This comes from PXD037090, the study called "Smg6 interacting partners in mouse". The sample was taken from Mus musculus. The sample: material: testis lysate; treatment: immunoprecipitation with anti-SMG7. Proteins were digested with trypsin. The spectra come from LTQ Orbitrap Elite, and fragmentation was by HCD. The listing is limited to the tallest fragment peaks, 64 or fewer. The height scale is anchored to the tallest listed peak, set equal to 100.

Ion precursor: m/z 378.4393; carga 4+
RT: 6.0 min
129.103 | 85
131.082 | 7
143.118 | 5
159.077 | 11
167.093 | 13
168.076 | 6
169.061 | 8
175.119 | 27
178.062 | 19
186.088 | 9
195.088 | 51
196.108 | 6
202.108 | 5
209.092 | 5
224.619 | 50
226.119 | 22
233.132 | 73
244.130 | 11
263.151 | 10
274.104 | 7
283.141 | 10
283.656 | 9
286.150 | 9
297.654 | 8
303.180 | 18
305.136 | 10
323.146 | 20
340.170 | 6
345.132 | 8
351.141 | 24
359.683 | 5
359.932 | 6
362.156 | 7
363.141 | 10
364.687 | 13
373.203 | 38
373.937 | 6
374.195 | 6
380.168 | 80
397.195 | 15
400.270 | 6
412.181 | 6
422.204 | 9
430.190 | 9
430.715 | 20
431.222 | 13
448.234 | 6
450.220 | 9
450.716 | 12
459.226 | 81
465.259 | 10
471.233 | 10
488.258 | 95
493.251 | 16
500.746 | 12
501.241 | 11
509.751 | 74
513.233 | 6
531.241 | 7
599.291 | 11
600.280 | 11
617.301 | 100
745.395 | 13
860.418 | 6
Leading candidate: GHQGITGDKEGQQR, probability 0.99
PTMs: none
Calculated mass: 1509.7284 Da
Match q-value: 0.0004
Protein's organism: Mus musculus
Measured neutral mass: 1509.728 Da
Order taken from the database: G1-H2, G11-Q12
Peak annotations:
| m/z | ion |
|---|---|
| 175.119 | y1 +R |
| 303.180 | y2 +Q |
| 488.258 | y4 +GQ |
| 617.301 | y5 +E |
| 745.395 | y6 +K |
| 373.203 | y6++ |
| 860.418 | y7 +D |
| 430.715 | y7++ |
| 459.226 | y8++ +G |
| 509.751 | y9++ +T |
| 340.170 | y9+++ |
| 195.088 | b2 +GH |
| 323.146 | b3 +Q |
| 380.168 | b4 +G |
| 493.251 | b5 +I |
| 297.654 | b6++ +T |
| 286.150 | y2-NH3 |
| 471.233 | y4-NH3 |
| 599.291 | y5-H2O |
| 600.280 | y5-NH3 |
| 364.687 | y6-NH3++ |
| 422.204 | y7-NH3++ |
| 450.220 | y8-H2O++ |
| 450.716 | y8-NH3++ |
| 500.746 | y9-H2O++ |
| 501.241 | y9-NH3++ |
| 305.136 | b3-H2O |
| 362.156 | b4-H2O |
| 363.141 | b4-NH3 |
| 167.093 | a2 |
| 465.259 | a5 |
| 373.937 | prec-H2O++++ |
| 131.082 | internal-TG-CO |
| 159.077 | internal-TG |
| 186.088 | internal-QG |
| 244.130 | internal-DK |
| 274.104 | internal-TGD |